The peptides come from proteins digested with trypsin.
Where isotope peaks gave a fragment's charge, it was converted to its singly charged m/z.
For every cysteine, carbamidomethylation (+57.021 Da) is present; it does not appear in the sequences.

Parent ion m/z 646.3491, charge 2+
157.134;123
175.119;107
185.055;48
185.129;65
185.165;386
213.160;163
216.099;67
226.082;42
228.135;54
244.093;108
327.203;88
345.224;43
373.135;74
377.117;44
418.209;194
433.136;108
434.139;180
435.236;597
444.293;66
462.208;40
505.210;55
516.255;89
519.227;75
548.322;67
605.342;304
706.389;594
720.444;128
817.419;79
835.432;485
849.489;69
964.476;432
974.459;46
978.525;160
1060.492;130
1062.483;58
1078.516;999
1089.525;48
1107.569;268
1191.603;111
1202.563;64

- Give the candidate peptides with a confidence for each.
  - AIEEEYIVGLR: near certain, 99%

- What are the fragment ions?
  157.134 = a2+; 175.119 = y1+; 185.129 = b2+; 345.224 = y3+; 444.293 = y4+; 720.444 = y6+; 849.489 = y7+; 978.525 = y8+; 1107.569 = y9+

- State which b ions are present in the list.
  b2.

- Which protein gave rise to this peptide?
  DnaJ homolog subfamily B member 12 isoform X1 (LOC118278863, A0A9R0F5D1, Spodoptera frugiperda), residues 301 to 311; number of other genes with the same peptide: 2.

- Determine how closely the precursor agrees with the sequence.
  The m/z calculates to 646.3483, so the error is +1.3 ppm.

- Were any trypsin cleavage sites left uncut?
  No missed sites.